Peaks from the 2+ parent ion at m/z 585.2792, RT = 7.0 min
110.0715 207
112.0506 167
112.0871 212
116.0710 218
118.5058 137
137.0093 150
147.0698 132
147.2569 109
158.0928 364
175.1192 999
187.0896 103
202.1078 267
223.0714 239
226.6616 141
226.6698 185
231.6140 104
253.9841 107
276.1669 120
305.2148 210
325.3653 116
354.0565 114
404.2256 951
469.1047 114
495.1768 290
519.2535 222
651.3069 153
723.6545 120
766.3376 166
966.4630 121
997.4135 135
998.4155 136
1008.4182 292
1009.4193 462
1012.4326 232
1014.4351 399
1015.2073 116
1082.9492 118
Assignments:
175.1192 y1
276.1669 y2
404.2256 y3
519.2535 y4
651.3069 b3
766.3376 b4
158.0928 y1-NH3
112.0871 immonium R-NH3
305.2148 cleaved tag
Possible identities:
1. (+304.21)-CNEDQTR	0.95
Modifications: a TMTpro tag on the N-terminus | Precursor mass error: -2.5 ppm | Intensity explained: 40% | Bond coverage: 4 of 6 | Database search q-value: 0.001 | Species: Homo sapiens | Neutral mass: 1168.544 Da

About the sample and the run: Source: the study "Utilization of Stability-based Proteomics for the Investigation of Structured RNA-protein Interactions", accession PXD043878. The sample originates from Homo sapiens. Sample conditions: strain: LNCaP; material: nuclear lysate. Proteins were cut into peptides with trypsin. These are HCD spectra acquired on Orbitrap Exploris 480.